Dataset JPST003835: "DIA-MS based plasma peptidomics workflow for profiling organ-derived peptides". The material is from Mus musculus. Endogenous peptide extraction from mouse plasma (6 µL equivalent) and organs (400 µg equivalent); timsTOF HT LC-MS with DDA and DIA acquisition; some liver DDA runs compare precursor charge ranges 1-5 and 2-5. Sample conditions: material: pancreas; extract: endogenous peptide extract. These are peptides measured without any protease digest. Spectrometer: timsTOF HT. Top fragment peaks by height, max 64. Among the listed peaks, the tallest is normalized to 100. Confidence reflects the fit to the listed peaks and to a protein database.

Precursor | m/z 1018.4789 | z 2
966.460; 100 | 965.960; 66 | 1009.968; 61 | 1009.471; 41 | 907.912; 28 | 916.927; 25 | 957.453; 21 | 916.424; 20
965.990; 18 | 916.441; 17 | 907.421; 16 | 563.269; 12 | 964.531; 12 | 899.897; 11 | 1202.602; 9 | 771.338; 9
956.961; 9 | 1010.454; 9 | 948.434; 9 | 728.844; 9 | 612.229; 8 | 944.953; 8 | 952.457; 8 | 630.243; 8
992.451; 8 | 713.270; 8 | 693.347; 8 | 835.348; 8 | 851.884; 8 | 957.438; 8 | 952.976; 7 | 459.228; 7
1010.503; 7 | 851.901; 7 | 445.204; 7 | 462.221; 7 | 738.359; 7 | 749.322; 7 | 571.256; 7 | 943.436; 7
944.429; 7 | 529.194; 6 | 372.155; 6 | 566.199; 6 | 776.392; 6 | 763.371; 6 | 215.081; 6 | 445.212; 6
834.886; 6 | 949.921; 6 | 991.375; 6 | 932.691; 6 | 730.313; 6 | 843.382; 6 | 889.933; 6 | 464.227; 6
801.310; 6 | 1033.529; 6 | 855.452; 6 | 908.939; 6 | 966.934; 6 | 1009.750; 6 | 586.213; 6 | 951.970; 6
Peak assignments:
372.155  b3
462.221  y4
529.194  b5-17
563.269  y5
630.243  b6-17
728.844  b14-17^2+
730.313  b7-18
835.348  b8
843.382  b16-17^2+
851.901  b16^2+
889.933  y17^2+
907.421  b17-18^2+
907.912  b17-17^2+
916.424  b17^2+
916.927  b17^2+ 13C
956.961  b18-18^2+
957.453  b18-17^2+
965.960  b18^2+
966.460  b18^2+ 13C
1009.471  prec-18^2+
1009.968  prec-17^2+
1033.529  y9
Candidates, best first:
1) QENSSTTSPARNSLTQEVS, 99%
Error: -1.1 ppm; Explained intensity: 60%; Protein's organism: Mus musculus; Precursor neutral mass: 2034.943 Da; Order not fixed by the main ion series: Q1-E2, S4-S8, P9-A10, R11-L14